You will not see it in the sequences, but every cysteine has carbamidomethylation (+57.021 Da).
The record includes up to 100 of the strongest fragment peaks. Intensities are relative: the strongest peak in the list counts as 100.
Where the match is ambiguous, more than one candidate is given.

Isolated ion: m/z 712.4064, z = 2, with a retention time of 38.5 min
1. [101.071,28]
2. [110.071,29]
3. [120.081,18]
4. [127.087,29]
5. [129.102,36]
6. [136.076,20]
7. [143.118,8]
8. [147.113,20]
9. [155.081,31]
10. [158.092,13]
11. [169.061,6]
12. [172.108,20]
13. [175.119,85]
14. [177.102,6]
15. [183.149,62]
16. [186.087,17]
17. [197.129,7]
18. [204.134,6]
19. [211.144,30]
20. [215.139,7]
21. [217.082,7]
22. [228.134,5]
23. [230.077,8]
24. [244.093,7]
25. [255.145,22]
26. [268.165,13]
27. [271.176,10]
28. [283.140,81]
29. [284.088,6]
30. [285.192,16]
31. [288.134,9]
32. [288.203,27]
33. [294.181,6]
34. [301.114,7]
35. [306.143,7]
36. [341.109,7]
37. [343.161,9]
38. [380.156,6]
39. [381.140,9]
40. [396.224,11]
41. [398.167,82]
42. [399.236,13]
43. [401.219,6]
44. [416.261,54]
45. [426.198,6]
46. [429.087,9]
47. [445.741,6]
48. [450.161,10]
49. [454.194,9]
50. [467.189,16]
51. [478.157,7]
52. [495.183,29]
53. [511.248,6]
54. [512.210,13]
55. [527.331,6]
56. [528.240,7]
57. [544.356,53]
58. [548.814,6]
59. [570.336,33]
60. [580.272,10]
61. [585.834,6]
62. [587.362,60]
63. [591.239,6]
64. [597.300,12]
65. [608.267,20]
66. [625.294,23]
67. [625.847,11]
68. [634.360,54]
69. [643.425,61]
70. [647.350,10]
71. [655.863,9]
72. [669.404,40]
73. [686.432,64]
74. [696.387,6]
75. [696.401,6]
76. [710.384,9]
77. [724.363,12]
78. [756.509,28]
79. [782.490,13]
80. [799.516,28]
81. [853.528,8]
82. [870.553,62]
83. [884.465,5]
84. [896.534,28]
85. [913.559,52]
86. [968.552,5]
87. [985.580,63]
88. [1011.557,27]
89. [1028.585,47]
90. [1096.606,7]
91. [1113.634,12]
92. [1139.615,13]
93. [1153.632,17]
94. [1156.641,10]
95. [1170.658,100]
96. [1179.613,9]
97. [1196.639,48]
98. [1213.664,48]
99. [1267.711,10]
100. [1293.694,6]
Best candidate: LPGQDNLVK(carb)QLR (prob. 65%) or (carb)-LPGQDNLVKQLR (prob. 30%)
Positional isomers that this scan does not fully resolve.
Protein match: Rho GTPase-activating protein 25 (ARHGAP25, P42331)
Position in protein: 200-211
Precursor neutral mass: 1422.798 Da
Matched peaks, assuming the first: {"y1": 175.12, "int. PGQD": 398.17, "int. PGQ": 283.14, "y5": 686.43, "a2": 183.15, "y4": 587.36, "y3": 416.26, "y7": 913.56, "y10": 1213.66, "y10-NH3": 1196.64, "y8": 1028.59, "y5-NH3": 669.40, "y4-NH3": 570.34, "int. PG": 155.08, "b2": 211.14, "int. PG-CO": 127.09, "y7-NH3": 896.53, "immonium Q": 101.07, "y6": 799.52, "y2": 288.20, "y8-NH3": 1011.56, "b6": 625.29, "b6-NH3": 608.27, "int. GQ": 186.09, "int. PGQDN": 512.21, "y3-NH3": 399.24, "y6-NH3": 782.49, "b3": 268.17, "y9-NH3": 1139.62, "y1-NH3": 158.09, "a6": 597.30, "b4": 396.22, "y2-NH3": 271.18, "y9": 1156.64, "y11-NH3²⁺": 647.35, "y11²⁺": 655.86, "int. DNL": 343.16, "int. DN": 230.08, "int. GQD": 301.11, "int. QD": 244.09, "b5": 511.25, "y11-NH3": 1293.69, "int. NL": 228.13}

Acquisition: Biological source: Homo sapiens. Recorded for this sample: clinical group: histologically normal; time: adult; material: CD4+ T cells; extract: SDS-PAGE gel protein fractionation; method: gel fractionation, LTQ Orbitrap Velos; fraction: 32. The digest was prepared with trypsin. The method of fragmentation was HCD.